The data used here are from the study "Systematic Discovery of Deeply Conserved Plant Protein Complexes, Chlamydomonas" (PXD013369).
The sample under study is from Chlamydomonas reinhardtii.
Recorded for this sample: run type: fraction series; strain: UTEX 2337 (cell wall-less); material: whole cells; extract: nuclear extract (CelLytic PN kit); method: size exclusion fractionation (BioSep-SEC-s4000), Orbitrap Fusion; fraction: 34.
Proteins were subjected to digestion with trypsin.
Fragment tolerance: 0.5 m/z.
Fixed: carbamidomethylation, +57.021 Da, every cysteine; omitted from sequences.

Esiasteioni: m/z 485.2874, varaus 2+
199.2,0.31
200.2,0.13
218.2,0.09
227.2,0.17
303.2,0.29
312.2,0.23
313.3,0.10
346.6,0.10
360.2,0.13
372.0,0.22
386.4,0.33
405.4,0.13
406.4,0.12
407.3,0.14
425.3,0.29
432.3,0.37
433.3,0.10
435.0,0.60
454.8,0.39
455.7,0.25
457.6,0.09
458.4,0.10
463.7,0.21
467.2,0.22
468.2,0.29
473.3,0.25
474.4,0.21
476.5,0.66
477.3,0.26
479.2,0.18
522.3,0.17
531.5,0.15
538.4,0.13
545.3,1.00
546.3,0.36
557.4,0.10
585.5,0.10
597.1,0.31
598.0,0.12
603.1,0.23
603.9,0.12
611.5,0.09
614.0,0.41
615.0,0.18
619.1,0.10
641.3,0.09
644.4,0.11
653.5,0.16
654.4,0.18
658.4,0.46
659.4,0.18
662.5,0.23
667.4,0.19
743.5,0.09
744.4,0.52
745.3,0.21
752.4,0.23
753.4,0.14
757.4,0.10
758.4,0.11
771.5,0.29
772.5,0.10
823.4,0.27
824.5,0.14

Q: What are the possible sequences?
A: TPLLLEQR (99%)

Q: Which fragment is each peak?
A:
ion	m/z
b2	199.2
y2	303.2
b3	312.2
y6++	386.4
b4-H2O	407.3
b4	425.3
y3	432.3
y3 isotope	433.3
y7++	435.0
p-H2O++	476.5
b5	538.4
y4	545.3
y4 isotope	546.3
y5	658.4
y5 isotope	659.4
b6	667.4
y6	771.5
y6 isotope	772.5